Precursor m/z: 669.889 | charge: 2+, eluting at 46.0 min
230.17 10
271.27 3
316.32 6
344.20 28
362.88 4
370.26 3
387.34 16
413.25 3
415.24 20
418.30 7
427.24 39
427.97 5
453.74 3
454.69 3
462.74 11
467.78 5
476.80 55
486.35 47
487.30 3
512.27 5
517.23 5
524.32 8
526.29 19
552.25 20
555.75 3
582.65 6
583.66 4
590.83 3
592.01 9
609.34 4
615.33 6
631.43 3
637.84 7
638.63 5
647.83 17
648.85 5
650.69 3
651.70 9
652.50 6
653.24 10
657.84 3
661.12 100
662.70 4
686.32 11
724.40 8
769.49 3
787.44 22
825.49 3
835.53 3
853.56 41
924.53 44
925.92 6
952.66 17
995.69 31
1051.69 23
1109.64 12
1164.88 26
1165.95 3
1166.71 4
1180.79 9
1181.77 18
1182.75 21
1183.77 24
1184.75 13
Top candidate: [TMT6plex]-NAHTAEVVIR
Chance of being right: 0.99
Close rivals: none close
Molecular formula: C55[13C]4H100N17[15N]O17
Calculated monoisotopic mass: 1337.7618 Da
Explained intensity: 72%
Bond coverage: 9 of 9
Protein match: cAMP-dependent protein kinase type I regulatory subunit (PAPYR_9210, A0ABQ8UAK6)
Protein positions: 168-177
Species: Paratrimastix pyriformis
Observed mass: 1337.763 Da
Fragment ions: 271.27 [y2-NH3] | 316.32 [a1] | 344.20 [b1] | 370.26 [y3-NH3] | 387.34 [y3 or a2] | 415.24 [b2] | 427.24 [b6^2+] | 462.74 [y8^2+] | 476.80 [b7^2+] | 486.35 [y4] | 487.30 [y4 13C] | 524.32 [a3] | 526.29 [b8^2+] | 552.25 [b3] | 615.33 [y5] | 653.24 [b4] | 661.12 [precursor-H2O^2+] | 686.32 [y6] | 724.40 [b5] | 769.49 [y7-H2O] | 787.44 [y7] | 825.49 [a6] | 835.53 [b6-H2O] | 853.56 [b6] | 924.53 [y8] | 952.66 [b7] | 995.69 [y9] | 1051.69 [b8] | 1164.88 [b9] | 1165.95 [b9 13C]

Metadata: Species: Paratrimastix pyriformis. The sample: material: cells; tmt channels: differential centrifugation subcellular fractions (LOPIT). Proteolysis: trypsin. Peptides were fragmented with CID and the spectra were recorded on Orbitrap Fusion. Fragment tolerance: 0.5 m/z.